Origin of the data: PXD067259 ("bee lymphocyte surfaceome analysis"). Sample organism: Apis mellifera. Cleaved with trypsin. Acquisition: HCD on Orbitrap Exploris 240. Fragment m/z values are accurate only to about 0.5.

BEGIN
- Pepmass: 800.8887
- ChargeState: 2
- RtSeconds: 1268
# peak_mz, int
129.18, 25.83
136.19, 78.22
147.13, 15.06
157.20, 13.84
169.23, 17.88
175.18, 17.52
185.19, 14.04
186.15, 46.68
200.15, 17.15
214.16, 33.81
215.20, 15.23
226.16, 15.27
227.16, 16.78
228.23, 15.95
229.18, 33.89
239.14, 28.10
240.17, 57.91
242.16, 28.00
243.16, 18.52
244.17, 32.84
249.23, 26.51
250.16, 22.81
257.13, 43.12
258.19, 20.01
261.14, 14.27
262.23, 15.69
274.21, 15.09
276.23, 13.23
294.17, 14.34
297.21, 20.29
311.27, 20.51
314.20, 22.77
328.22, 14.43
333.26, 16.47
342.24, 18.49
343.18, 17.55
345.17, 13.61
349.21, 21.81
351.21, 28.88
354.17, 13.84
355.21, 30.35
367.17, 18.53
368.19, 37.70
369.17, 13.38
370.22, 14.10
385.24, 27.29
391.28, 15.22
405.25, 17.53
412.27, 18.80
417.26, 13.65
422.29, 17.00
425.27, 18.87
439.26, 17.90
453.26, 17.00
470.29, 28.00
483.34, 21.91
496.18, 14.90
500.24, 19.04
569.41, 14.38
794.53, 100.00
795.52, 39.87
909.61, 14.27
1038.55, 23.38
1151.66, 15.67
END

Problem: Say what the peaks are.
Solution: 262.23 -> y2 | 333.26 -> y3 | 470.29 -> y4 | 569.41 -> y5 | 794.53 -> y7 | 909.61 -> y8 | 1038.55 -> y9 | 1151.66 -> y10 | 244.17 -> y2-H2O | 453.26 -> y4-NH3 | 214.16 -> b3-H2O | 147.13 -> a2 | 351.21 -> a4 | 422.29 -> a5 | 157.20 -> b2-H2O or y1-H2O | 175.18 -> y1 or b2 | 795.52 -> y7 isotope

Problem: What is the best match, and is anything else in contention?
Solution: SSGFALEDPQVHASR
ID confidence: almost certain, 99%

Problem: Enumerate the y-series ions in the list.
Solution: y2, y3, y4, y5, y7, y8, y9 and y10.

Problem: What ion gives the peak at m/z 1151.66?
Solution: m/z: 1151.66 | Ion: y10 | Description: the last 10 residues (LEDPQVHASR), charge 1+

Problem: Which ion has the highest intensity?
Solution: m/z 794.53 represents y7, namely the last 7 residues (PQVHASR), charge 1+.

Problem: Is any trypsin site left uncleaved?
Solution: No, none.